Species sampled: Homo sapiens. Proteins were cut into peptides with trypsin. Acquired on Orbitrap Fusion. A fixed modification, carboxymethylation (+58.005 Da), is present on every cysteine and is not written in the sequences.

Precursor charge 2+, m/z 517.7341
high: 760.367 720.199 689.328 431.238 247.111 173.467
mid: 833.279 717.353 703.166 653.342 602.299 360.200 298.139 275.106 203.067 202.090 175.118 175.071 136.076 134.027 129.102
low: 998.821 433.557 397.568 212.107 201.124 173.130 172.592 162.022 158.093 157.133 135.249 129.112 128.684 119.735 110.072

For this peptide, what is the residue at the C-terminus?
It is arginine (R).

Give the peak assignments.
247.111 a2
760.367 y6
689.328 y5
275.106 b2
175.118 y1
602.299 y4
136.076 Y immonium
134.027 a1
158.093 y1-NH3

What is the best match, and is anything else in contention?
CIASTYYR - 98%

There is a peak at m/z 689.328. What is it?
The peak at m/z 689.328 belongs to y5, i.e. the last 5 residues (STYYR), charge 1+.

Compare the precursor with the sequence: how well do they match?
Referenced to the computed m/z of 517.7342, the error is -0.2 ppm.

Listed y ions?
y1, y4, y5 and y6.